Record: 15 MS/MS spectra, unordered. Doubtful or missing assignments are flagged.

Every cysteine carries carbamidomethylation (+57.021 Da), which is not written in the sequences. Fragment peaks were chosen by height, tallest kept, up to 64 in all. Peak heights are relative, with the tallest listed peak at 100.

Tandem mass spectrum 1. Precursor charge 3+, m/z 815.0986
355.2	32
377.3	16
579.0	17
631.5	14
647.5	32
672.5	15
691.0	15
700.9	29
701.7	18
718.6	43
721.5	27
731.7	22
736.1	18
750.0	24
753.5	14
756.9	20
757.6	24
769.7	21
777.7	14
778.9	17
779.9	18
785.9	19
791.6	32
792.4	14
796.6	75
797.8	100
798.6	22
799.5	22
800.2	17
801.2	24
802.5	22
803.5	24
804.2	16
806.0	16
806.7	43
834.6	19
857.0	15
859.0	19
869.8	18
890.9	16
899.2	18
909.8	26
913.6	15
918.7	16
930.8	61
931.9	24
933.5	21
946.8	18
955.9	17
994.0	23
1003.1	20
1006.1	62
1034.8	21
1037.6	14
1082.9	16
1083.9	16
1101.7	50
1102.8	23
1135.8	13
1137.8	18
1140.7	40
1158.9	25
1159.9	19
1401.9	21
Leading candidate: DAGTTASTALLVGNQLIVANVGDSR (confidence 90%)
Mass error: +1.0 ppm
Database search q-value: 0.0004
Protein's organism: Selaginella moellendorffii
Order not fixed by the main ion series: D1-A9, N14-L16, I17-V18, N20-G22, D23-R25
Interpreted peaks: 930.8: y9; 1101.7: b12; 718.6: y7; 647.5: y6; 721.5: y14++; 1158.9: b13; 931.9: y9 isotope; 757.6: b16++; 1102.8: b12 isotope; 799.5: y8-H2O; 1159.9: b13 isotope; 834.6: y16++; 899.2: b19++; 1082.9: b23-H2O++; 377.3: y3; 913.6: y9-NH3

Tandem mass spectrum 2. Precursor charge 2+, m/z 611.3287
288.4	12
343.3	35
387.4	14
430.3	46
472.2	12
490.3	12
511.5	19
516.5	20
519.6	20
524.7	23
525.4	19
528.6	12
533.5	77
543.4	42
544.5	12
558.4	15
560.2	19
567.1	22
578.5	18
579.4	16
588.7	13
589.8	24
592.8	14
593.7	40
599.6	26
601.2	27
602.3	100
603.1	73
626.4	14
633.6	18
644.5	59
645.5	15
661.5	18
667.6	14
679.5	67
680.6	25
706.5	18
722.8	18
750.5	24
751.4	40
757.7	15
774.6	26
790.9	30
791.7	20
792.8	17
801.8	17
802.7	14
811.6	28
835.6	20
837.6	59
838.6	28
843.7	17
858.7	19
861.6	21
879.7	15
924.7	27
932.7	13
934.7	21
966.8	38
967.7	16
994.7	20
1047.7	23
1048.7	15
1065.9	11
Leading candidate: GVVESAYEVIR (confidence 99%)
Mass error: +2.2 ppm
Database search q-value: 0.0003
Order not fixed by the main ion series: G1-V2, I10-R11
Interpreted peaks: 602.3: parent-H2O++; 533.5: y9++; 679.5: y5; 837.6: y7; 543.4: b6; 966.8: y8; 838.6: y7 isotope; 680.6: y5 isotope; 750.5: y6; 1047.7: b10 or y9-H2O; 934.7: b9; 516.5: y4; 835.6: b8; 525.4: b6-H2O; 661.5: y5-H2O; 706.5: b7; 967.7: y8 isotope; 387.4: y3; 544.5: b6 isotope; 288.4: y2

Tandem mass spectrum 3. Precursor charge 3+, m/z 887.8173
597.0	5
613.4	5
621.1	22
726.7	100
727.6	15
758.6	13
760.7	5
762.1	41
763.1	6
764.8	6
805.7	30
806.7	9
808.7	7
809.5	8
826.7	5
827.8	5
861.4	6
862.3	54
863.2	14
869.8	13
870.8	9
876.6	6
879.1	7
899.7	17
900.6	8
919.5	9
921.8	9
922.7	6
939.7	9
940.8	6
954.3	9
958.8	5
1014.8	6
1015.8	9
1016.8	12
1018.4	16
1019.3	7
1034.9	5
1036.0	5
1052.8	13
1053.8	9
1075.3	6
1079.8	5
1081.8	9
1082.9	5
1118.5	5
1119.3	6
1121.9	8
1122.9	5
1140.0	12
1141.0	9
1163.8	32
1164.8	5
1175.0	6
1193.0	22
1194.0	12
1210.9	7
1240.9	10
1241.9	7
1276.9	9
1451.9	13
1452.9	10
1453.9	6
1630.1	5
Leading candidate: TVLLSIQALLSAPNPEDPLDENIAK (confidence 99%)
Mass error: +1.1 ppm
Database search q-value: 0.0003
Order not fixed by the main ion series: T1-L3, S5-I6, P13-N14, P15-E16, P18-K25
Interpreted peaks: 726.7: y13++; 862.3: y16++; 762.1: y14++; 805.7: y15++; 621.1: y11++; 899.7: y8; 1018.4: y19++; 1052.8: b10; 1451.9: y13; 1140.0: b11; 1452.9: y13 isotope; 1240.9: y11; 1053.8: b10 isotope; 1141.0: b11 isotope; 939.7: b9; 921.8: b18-H2O++ or b9-H2O; 954.3: y18++; 900.6: y8 isotope; 1121.9: b11-H2O; 1210.9: b12; 808.7: b8-H2O; 1241.9: y11 isotope; 1014.8: y9; 1175.0: y22++; 940.8: b9 isotope; 1118.5: y21++; 597.0: b12-H2O++; 1630.1: b16-H2O; 826.7: b8

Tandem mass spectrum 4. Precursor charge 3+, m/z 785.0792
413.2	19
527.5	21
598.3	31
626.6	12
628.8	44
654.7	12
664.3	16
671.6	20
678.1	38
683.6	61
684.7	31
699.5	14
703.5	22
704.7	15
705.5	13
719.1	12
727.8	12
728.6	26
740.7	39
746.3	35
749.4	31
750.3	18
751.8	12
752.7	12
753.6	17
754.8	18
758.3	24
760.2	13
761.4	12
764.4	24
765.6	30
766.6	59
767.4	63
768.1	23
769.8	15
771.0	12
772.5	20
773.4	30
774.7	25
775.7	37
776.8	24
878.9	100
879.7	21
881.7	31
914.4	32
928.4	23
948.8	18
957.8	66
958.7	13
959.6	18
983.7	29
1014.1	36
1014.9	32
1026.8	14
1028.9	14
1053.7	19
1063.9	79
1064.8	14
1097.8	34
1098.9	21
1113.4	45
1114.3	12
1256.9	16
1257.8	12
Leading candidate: KVVISAPSEDAPMFVVGVNHEK (confidence 99%)
Mass error: +0.4 ppm
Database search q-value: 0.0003
Order not fixed by the main ion series: S5-A6, P7-D10, P12-M13, V18-N19, H20-K22
Interpreted peaks: 878.9: y16++; 1063.9: y20++; 957.8: y18++; 683.6: y6; 1113.4: y21++; 628.8: y11++; 1014.1: y19++; 1097.8: b11; 914.4: b18++ or y17++; 684.7: y6 isotope; 881.7: y8; 527.5: y4 or b5; 1098.9: b11 isotope; 413.2: y3; 1256.9: y11; 1026.8: b10; 1028.9: y9; 1257.8: y11 isotope; 654.7: b13-H2O++; 626.6: y5

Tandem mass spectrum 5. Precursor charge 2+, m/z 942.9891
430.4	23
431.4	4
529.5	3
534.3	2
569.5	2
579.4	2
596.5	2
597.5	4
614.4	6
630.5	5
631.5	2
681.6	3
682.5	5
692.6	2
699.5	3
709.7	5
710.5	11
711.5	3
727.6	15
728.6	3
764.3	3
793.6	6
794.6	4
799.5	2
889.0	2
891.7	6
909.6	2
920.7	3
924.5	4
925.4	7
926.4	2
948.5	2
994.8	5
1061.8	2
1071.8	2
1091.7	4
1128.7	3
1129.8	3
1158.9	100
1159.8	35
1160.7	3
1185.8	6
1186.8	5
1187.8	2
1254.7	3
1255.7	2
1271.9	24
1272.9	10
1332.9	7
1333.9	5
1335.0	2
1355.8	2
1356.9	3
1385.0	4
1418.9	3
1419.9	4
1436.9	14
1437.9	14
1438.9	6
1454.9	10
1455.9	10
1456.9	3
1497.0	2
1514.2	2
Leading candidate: NGAEEILPLGPLTEFER (confidence 99%)
Mass error: +0.4 ppm
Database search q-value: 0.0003
Protein's organism: Selaginella moellendorffii
Order not fixed by the main ion series: N1-E4, L9-G10, T13-R17
Interpreted peaks: 1158.9: y10; 1159.8: y10 isotope; 1271.9: y11; 727.6: b7; 710.5: b7-NH3; 1272.9: y11 isotope; 891.7: y7; 614.4: b6; 994.8: b10; 1091.7: b11; 597.5: b6-NH3; 1385.0: y12; 794.6: y6; 920.7: b9-NH3; 699.5: a7; 711.5: b7-NH3 isotope; 728.6: b7 isotope; 681.6: y5; 1061.8: y9; 1514.2: y13; 1497.0: y13-NH3; 596.5: b6-H2O

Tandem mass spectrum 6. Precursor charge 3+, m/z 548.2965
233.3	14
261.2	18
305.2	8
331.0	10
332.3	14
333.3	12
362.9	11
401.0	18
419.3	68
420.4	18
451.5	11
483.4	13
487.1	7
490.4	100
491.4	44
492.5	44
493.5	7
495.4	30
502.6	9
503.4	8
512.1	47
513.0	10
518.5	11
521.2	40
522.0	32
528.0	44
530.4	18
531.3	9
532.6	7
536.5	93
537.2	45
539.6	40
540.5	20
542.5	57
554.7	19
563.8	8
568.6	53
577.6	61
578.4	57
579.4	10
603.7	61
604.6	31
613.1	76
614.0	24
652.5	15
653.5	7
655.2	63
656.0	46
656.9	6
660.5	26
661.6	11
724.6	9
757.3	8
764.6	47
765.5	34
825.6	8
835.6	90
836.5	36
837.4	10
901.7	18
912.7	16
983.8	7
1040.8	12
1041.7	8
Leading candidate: AAHIM[Oxidation]IATGTGIAPFR (confidence 99%)
Mass error: +1.0 ppm
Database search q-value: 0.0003
Order not fixed by the main ion series: A1-A7, G9-T10, P14-R16
Interpreted peaks: 490.4: y4; 613.1: b13++; 419.3: y3; 577.6: b12++; 542.5: parent-H2O+++; 491.4: y4 isotope; 521.2: b11++; 660.5: y6; 401.0: y8-H2O++; 420.4: y3 isotope; 652.5: b14-H2O++; 483.4: b10-H2O++; 1040.8: b11; 362.9: b7++; 451.5: y9-H2O++; 331.0: y6++; 724.6: b7; 825.6: b8; 305.2: y2-NH3; 1041.7: b11 isotope; 983.8: b10; 487.1: y10-H2O++

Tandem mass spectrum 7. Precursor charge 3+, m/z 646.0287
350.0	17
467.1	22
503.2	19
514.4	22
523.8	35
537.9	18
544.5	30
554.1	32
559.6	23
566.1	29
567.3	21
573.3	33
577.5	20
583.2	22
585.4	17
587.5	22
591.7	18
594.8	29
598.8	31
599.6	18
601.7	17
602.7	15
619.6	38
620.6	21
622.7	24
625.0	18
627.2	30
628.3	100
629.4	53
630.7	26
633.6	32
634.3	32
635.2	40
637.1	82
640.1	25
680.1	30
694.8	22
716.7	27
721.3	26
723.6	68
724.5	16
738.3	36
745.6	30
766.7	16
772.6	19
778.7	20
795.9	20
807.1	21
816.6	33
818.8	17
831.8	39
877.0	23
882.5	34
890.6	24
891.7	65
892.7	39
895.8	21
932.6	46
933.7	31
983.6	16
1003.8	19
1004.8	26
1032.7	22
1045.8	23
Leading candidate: no reliable match

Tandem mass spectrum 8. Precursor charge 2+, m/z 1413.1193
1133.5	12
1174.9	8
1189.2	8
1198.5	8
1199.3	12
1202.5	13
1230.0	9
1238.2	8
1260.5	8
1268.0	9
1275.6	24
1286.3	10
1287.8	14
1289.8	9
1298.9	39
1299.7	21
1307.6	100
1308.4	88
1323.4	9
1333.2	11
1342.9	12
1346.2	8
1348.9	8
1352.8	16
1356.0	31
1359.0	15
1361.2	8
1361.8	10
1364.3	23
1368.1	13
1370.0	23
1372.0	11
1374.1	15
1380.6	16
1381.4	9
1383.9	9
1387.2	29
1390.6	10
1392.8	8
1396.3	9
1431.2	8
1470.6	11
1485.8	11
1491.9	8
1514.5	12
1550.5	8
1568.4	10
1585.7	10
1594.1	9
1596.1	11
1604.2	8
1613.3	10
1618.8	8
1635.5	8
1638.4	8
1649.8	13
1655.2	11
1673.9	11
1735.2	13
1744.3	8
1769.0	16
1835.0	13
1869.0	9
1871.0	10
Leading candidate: VIPDFMCQGGDFTAGNGTGGESIYGM[Oxidation]K (confidence 55%)
Interpreted peaks: 1202.5: b11-H2O; 1869.0: b18

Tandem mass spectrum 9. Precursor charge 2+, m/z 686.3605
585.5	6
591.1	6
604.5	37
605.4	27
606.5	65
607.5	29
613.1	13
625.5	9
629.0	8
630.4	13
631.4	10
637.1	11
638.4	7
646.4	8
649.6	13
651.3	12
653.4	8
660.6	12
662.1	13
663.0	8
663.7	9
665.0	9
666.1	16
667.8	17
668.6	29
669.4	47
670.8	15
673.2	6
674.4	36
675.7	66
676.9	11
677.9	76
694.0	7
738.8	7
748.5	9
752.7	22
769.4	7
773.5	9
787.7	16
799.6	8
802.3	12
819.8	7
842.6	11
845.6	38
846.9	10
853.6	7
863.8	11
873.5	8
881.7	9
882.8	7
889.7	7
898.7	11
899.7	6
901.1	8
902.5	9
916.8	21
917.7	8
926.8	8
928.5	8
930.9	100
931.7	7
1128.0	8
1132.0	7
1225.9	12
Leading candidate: no reliable match

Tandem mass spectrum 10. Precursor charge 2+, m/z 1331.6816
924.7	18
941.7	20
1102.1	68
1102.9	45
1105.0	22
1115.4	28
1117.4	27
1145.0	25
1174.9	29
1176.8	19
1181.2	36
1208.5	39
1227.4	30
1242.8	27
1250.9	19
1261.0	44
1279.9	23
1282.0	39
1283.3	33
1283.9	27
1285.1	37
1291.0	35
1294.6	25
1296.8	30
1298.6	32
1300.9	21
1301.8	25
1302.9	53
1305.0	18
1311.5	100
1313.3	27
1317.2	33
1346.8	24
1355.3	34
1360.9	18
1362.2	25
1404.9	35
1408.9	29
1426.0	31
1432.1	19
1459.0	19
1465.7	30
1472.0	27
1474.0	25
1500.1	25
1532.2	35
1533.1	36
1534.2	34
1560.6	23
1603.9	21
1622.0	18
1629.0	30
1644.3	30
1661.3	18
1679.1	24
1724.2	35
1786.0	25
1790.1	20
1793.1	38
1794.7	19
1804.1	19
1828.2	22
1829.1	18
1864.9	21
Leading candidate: VAVADSDLVFITAGM[Oxidation]GGGTGSGAAPVVAR (confidence 30%)
Interpreted peaks: 1302.9: b13; 1793.1: y20; 1533.1: y18; 1534.2: y18 isotope; 1360.9: y16

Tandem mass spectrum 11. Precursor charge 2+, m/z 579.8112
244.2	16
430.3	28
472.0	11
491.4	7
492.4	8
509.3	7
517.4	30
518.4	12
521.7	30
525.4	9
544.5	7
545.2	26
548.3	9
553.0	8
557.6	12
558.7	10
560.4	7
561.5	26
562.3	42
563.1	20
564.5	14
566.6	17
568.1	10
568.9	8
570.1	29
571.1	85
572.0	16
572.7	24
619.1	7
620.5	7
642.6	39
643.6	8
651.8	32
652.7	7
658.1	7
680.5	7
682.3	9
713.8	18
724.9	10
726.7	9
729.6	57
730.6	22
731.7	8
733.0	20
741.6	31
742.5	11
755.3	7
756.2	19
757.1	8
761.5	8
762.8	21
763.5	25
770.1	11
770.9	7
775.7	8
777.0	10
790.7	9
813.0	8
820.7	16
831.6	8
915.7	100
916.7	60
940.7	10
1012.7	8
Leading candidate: DQWSPALTLK (confidence 55%)
Interpreted peaks: 915.7: y8; 571.1: parent-H2O++; 916.7: y8 isotope; 729.6: y7; 642.6: y6; 517.4: b4; 430.3: b3; 730.6: y7 isotope; 244.2: b2; 518.4: b4 isotope; 1012.7: b9; 643.6: y6 isotope

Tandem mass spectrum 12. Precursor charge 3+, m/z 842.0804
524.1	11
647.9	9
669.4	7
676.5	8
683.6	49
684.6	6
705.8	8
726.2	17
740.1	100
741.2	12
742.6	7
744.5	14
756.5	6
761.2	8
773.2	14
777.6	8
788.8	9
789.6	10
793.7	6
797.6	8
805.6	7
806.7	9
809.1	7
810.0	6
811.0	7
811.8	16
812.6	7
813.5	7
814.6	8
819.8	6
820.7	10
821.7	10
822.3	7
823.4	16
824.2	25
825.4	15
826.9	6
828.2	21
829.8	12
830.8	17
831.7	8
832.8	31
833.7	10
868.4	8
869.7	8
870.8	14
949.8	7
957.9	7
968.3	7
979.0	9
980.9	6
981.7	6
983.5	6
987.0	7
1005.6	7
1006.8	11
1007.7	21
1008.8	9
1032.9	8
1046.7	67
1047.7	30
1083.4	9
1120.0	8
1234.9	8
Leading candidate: SVEM[Oxidation]HHESLVEALPGDNVGFNVK (confidence 30%)
Interpreted peaks: 740.1: b13++; 1046.7: y10; 683.6: b12++; 1047.7: y10 isotope; 829.8: y16++; 1083.4: b20++; 647.9: b11++; 788.8: b14++; 777.6: y7 or y15-H2O++; 980.9: b18++

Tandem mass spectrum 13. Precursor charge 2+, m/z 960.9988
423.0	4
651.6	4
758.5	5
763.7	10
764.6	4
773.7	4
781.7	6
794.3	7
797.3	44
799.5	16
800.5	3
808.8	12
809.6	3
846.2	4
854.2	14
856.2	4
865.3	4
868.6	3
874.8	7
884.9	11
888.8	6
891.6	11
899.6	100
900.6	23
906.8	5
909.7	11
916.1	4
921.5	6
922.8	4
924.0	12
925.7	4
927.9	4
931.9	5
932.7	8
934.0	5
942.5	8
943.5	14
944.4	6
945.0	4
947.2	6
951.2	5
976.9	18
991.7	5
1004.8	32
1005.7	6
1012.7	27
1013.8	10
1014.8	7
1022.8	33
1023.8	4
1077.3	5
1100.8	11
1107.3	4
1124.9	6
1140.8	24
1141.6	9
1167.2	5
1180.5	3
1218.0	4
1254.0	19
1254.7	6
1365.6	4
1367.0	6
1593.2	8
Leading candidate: TINPELLQIPSDMFFR (confidence 90%)
Mass error: +0.8 ppm
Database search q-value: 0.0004
Protein's organism: Selaginella moellendorffii
Order not fixed by the main ion series: T1-I2, P4-E5, P10-R16
Interpreted peaks: 899.6: y7; 797.3: y13++; 1022.8: b9; 1004.8: b9-H2O; 1012.7: y8; 1140.8: y9; 900.6: y7 isotope; 1254.0: y10; 854.2: y14++; 891.6: b8-H2O; 909.7: b8; 763.7: b7-H2O; 1013.8: y8 isotope; 1141.6: y9 isotope; 1593.2: y13; 1367.0: y11; 781.7: b7; 1023.8: b9 isotope; 651.6: b6-NH3

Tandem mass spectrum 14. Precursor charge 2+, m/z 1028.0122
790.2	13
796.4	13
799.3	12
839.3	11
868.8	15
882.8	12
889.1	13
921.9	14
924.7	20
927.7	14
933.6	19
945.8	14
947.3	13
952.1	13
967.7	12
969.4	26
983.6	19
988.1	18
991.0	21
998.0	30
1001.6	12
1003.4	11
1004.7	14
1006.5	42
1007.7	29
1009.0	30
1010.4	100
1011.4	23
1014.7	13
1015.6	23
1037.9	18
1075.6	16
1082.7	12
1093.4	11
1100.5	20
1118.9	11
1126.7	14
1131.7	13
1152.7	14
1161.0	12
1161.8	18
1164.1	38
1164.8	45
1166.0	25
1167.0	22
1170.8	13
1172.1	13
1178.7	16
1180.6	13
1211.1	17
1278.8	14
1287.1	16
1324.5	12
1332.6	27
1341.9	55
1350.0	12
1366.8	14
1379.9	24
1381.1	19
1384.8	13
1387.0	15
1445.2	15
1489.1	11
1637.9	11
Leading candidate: AEAFADAGADVLFIDALMSK (confidence 30%)
Interpreted peaks: 1379.9: y13; 924.7: y8; 1037.9: y9; 1278.8: b13; 1131.7: b12

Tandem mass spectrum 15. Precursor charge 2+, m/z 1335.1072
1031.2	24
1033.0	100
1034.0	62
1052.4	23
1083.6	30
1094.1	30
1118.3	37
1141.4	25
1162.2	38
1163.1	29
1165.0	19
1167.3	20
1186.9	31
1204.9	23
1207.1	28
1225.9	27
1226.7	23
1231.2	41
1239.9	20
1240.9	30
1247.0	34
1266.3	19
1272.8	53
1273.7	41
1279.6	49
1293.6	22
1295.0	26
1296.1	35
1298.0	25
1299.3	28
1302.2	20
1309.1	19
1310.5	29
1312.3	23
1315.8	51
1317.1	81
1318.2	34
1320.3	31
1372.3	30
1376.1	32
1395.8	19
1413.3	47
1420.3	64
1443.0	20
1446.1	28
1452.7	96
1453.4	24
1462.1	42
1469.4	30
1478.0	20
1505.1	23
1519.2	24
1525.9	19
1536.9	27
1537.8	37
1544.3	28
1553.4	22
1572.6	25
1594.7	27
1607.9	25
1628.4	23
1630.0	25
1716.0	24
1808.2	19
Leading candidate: TSGGPFITTSYDYDAPLDEFGM[Oxidation]LR (confidence 60%)
Interpreted peaks: 1279.6: y11

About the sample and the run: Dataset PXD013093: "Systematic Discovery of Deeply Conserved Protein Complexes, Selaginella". Sample source (organism): Selaginella moellendorffii. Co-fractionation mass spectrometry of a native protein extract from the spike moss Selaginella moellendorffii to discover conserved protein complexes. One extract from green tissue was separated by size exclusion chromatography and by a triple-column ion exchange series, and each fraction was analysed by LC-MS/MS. Native extract in Tris/NaCl/NP40 buffer; SEC or triple-column ion exchange (PolyWax, PolyWax, PolyCAT) HPLC fractionation; SP3 or ultrafiltration buffer exchange, reduction/alkylation, trypsin digest, C18 desalting; 75 min data-dependent LC-MS/MS on Orbitrap Fusion/Lumos. Proteins were cut into peptides with trypsin. Measurements were performed with Orbitrap Fusion Lumos as the instrument. Fragments were measured at unit resolution, so match them within 0.5 m/z.